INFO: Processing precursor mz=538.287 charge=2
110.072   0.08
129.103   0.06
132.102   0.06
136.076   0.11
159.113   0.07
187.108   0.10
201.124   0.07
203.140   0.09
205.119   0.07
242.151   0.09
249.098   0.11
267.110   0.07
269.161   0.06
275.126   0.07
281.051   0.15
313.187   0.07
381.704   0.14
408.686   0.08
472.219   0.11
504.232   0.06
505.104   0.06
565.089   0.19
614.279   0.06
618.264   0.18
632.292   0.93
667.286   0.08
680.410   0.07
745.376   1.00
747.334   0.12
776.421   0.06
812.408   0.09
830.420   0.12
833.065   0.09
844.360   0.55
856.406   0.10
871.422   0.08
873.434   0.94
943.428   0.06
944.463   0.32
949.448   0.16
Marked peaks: 132.102 -> y1; 203.140 -> y2; 275.126 -> b2; 504.232 -> b5; 632.292 -> b6; 745.376 -> b7; 873.434 -> b8; 944.463 -> b9; 313.187 -> y3-H2O; 614.279 -> b6-H2O; 856.406 -> b8-NH3; 242.151 -> QL internal; 110.072 -> imm H
Possible sequences:
1. HHGTAQLQAL [0.99]
PTMs: none | Calculated mass: 1074.5570 Da | Explained intensity: 56% | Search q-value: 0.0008 | Protein: Integrator complex subunit 3 (INTS3, Q68E01) | Measured neutral mass: 1074.559 Da

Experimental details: Origin (species): Homo sapiens. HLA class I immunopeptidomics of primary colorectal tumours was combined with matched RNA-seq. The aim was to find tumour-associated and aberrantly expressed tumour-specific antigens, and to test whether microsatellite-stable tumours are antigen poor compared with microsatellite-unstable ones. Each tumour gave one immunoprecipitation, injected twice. Experimental condition: material: primary tumor tissue (colon); clinical group: colorectal adenocarcinoma; extract: HLA class I peptides (W6/32 immunoprecipitation). No protease was used to prepare these peptides. Instrument: Orbitrap Ascend.